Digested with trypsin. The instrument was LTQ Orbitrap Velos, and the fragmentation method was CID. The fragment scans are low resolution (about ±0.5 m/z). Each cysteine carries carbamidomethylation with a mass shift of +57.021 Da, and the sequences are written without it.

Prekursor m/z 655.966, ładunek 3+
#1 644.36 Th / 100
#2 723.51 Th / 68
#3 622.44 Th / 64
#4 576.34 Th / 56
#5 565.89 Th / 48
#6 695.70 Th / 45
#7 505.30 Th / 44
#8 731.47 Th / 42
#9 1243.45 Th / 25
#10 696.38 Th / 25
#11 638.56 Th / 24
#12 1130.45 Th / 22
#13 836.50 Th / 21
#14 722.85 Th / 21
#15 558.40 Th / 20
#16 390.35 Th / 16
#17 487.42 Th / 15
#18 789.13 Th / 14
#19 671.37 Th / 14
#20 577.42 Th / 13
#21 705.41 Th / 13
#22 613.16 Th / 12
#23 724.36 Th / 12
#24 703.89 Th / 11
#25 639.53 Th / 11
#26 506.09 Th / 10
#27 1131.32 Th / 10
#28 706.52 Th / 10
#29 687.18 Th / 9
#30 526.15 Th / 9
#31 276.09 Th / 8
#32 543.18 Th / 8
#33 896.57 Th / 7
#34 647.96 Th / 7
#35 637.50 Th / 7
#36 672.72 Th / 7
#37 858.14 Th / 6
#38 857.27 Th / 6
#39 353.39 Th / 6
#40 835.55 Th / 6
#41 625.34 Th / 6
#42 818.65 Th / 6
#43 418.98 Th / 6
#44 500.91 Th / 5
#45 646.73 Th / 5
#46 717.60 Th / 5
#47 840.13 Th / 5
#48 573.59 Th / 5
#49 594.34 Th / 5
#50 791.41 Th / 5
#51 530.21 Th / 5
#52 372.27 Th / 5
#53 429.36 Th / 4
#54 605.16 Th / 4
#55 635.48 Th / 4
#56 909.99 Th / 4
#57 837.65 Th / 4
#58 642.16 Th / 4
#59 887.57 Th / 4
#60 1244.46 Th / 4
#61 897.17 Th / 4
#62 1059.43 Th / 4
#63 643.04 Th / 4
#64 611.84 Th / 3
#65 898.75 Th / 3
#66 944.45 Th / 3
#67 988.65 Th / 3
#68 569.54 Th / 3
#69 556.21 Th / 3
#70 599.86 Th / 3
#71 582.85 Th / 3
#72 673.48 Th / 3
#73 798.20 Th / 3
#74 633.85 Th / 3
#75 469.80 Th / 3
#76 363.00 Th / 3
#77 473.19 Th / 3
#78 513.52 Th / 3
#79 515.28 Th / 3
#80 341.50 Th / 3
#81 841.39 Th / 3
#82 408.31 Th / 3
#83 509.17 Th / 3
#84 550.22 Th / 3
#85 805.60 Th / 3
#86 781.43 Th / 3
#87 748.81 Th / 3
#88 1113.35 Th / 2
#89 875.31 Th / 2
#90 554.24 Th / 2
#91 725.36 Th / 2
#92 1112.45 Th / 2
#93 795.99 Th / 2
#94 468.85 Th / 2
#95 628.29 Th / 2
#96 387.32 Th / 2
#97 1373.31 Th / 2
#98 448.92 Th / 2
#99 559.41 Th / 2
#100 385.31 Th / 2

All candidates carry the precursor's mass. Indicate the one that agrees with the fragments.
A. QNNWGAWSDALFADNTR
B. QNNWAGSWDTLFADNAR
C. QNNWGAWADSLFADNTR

A
b and y ions matched: 17 for A, 7 for B and 15 for C.

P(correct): 99%
Fragment annotation:
m/z 723.51: y6
m/z 622.44: b11 2+
m/z 576.34: y5
m/z 565.89: b10 2+
m/z 695.70: b12 2+
m/z 505.30: y4
m/z 731.47: b13 2+
m/z 1243.45: b11
m/z 1130.45: b10
m/z 836.50: y7
m/z 558.40: y5-H2O
m/z 390.35: y3
m/z 487.42: y4-H2O
m/z 789.13: b14 2+
m/z 671.37: b6
m/z 577.42: y5 isotope
m/z 705.41: y6-H2O
m/z 724.36: y6 isotope
m/z 1131.32: b10 isotope
m/z 687.18: b12-H2O 2+
m/z 526.15: b4-NH3
m/z 276.09: y2
m/z 543.18: b4
m/z 372.27: y3-H2O
m/z 837.65: y7 isotope
m/z 1244.46: b11 isotope
m/z 1059.43: b9
m/z 944.45: b8
m/z 805.60: y14 2+
m/z 559.41: y5-H2O isotope